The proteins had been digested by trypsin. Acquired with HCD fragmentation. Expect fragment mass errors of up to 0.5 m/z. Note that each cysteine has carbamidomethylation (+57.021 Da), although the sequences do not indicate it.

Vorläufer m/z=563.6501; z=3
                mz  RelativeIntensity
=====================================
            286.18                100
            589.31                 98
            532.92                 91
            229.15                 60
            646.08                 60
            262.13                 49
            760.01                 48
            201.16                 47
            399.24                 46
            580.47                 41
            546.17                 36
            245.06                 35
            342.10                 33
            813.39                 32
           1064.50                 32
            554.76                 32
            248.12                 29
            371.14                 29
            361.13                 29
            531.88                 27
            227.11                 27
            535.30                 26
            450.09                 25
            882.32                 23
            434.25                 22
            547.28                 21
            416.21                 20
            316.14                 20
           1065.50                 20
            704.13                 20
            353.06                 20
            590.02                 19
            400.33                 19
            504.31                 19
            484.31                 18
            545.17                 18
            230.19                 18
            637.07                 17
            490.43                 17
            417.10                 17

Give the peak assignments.
245.06 -> y2-NH3, 262.13 -> y2, 286.18 -> b3, 361.13 -> y3, 399.24 -> b4, 484.31 -> a5, 504.31 -> y9^2+, 532.92 -> y10^2+, 589.31 -> y11^2+, 637.07 -> y12-H2O^2+, 646.08 -> y12^2+, 760.01 -> y14^2+, 813.39 -> y7, 1064.50 -> y10, 1065.50 -> y10 iso1

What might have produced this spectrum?
1. GIDLIIGGHTHTLVDK - very high, 99%